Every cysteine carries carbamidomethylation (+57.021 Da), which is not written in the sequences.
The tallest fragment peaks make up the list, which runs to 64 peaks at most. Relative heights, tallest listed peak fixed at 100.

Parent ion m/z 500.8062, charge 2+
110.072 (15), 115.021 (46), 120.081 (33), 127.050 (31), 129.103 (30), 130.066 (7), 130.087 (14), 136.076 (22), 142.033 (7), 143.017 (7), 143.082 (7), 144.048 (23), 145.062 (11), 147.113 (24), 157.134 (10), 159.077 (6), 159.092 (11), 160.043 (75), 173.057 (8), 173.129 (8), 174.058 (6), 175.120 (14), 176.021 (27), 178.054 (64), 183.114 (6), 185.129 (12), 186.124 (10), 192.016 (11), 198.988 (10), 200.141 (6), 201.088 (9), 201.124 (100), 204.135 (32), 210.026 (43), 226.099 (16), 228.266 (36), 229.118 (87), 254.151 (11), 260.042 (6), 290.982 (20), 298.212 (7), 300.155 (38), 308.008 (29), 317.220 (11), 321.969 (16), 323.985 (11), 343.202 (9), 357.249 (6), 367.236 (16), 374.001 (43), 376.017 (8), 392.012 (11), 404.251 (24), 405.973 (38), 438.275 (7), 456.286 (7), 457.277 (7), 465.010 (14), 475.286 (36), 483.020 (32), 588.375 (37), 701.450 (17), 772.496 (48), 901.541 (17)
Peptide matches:
1) VEALIASIGK, probability 99%
Mods: none | Calculated mass: 999.5964 Da | Precursor mass error: +1.4 ppm | Share of listed intensity explained: 38% | Neutral mass: 999.598 Da
Assignments: [(129.103, "y1-H2O+"), (130.087, "y1-NH3+"), (147.113, "y1+"), (186.124, "y2-H2O+"), (201.124, "a2+"), (204.135, "y2+"), (229.118, "b2+"), (298.212, "int ALI"), (300.155, "b3+"), (317.220, "y3+"), (404.251, "y4+"), (457.277, "y5-H2O+"), (475.286, "y5+"), (588.375, "y6+"), (701.450, "y7+"), (772.496, "y8+"), (901.541, "y9+")]

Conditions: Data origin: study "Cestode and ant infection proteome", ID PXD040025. The origin of the sample is Temnothorax nylanderi. Cleaved with trypsin. Data were collected with HCD fragmentation on Q Exactive HF.